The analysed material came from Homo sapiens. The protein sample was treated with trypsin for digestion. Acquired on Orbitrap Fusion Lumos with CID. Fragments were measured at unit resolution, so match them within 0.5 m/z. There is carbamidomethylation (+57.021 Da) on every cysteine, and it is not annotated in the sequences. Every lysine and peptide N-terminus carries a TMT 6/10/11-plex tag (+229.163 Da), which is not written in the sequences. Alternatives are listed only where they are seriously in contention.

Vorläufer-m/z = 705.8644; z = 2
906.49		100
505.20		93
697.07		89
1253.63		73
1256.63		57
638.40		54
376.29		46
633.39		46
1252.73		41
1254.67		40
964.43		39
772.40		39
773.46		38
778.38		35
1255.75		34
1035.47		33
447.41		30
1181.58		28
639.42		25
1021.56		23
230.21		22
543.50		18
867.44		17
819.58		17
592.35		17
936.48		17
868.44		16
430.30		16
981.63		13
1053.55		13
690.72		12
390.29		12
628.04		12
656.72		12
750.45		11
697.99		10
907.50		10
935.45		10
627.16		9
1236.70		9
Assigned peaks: [(376.29, "y1 +K"), (447.41, "y2 +A"), (633.39, "y3 +W"), (819.58, "y4 +W"), (906.49, "y5 +S"), (1021.56, "y6 +D"), (390.29, "b1 +C"), (505.20, "b2 +D"), (592.35, "b3 +S"), (778.38, "b4 +W"), (964.43, "b5 +W"), (1035.47, "b6 +A"), (430.30, "y2-NH3"), (936.48, "a5"), (697.07, "precursor-H2O 2+"), (907.50, "y5 iso1")]
Potential peptides: {"CDSWWAK": 0.99}
Mods: only the fixed ones | Calculated monoisotopic mass: 1409.7168 Da | Precursor error: -1.8 ppm | Explained intensity: 50% | Backbone bonds with an ion: 6 of 6 | Order taken from the database: none